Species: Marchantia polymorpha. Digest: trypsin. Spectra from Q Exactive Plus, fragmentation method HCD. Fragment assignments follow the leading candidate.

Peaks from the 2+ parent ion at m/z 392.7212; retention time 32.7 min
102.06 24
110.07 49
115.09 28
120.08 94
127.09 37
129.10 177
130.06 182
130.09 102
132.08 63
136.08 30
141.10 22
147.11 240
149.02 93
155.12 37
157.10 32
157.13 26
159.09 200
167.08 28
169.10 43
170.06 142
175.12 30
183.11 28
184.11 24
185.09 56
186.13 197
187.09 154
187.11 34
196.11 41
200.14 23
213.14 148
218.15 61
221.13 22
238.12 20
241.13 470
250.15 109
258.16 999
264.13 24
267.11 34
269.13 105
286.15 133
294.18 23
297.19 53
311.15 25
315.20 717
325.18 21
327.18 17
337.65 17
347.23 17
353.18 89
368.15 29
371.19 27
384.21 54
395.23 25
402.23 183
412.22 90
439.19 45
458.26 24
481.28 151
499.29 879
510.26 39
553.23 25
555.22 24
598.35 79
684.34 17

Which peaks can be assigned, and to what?
* 129.10 = y1-H2O
* 130.09 = y1-NH3
* 141.10 = internal-PA-CO
* 147.11 = y1
* 157.10 = internal-PS-CO
* 159.09 = imm. W
* 167.08 = internal-PS-H2O
* 169.10 = internal-PA
* 185.09 = internal-PS
* 200.14 = y2-H2O
* 218.15 = y2
* 250.15 = y5^2
* 258.16 = a2
* 286.15 = b2
* 297.19 = y3-H2O
* 315.20 = y3
* 353.18 = internal-PSPA
* 402.23 = y4
* 481.28 = y5-H2O
* 499.29 = y5
* 598.35 = y6

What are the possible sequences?
WVPSPAK, probability 99%
Further peaks fit a co-eluting peptide: HETANIDTFK, 3+, precursor 392.53. Ions: b2 267.11, y2 294.18, b3 368.15, y3 395.23, b4 439.19, y4 510.26, b5 553.23